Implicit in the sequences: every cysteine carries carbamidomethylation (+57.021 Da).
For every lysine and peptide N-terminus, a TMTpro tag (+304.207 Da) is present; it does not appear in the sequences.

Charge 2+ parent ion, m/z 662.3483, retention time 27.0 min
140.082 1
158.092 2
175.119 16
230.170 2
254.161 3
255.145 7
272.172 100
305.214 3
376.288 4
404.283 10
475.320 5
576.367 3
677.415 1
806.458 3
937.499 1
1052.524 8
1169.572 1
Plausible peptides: {"VATTEMDPR": "99%"}
Elemental formula: C49[13C]7H95N13[15N]2O19S | Calculated monoisotopic mass: 1322.6825 Da | Precursor mass error: -0.3 ppm | Explained intensity: 97% | Cleavages seen: 8 of 8 | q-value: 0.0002 | Source protein: RCG25289 (Epm2aip1, A6I3J2) | Location: 587-595 | Observed mass: 1322.682 Da | Residues the ladder does not order: none
Peak labels:
158.092: y1-NH3
175.119: y1
254.161: y2-H2O
255.145: y2-NH3
272.172: y2
305.214: cleaved tag
376.288: a1
404.283: b1
475.320: b2
576.367: b3
677.415: b4
806.458: b5
937.499: b6
1052.524: b7

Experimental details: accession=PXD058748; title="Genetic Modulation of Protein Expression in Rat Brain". The sample was taken from Rattus norvegicus. Protease for the digest: trypsin. MS instrument: Orbitrap Fusion | fragmentation: HCD.